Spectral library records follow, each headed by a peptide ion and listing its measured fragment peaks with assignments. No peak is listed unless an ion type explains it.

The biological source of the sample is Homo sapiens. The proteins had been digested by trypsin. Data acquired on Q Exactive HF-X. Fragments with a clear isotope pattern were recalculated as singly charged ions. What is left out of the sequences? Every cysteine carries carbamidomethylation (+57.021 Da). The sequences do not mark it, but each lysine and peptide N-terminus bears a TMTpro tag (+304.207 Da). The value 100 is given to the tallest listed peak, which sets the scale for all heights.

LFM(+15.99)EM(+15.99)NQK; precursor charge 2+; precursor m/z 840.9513
[
305.214|65 = whole tag
390.304|47 = a1
418.299|100 = b1
451.321|74 = y1
537.373|56 = a2
565.368|41 = b2
579.379|21 = y2
648.404|21 = b3-CH4SO
693.423|30 = y3
712.405|11 = b3
776.461|17 = y4-CH4SO
905.498|18 = y5-CH4SO
]
Posterior probability: 0.99

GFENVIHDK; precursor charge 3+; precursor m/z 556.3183
[
110.072|86 = H immonium
120.081|9 = F immonium
251.150|5 = int(IH)
253.093|10 = int(HD)
305.214|20 = whole tag
362.236|10 = b1
451.321|46 = y1
481.312|7 = a2
509.306|22 = b2
566.348|43 = y2
610.355|4 = a3
638.348|37 = b3
703.407|60 = y3
724.398|14 = a4
752.391|100 = b4
816.496|3 = y4
823.465|22 = a5
851.460|16 = b5
]
Posterior probability: 0.99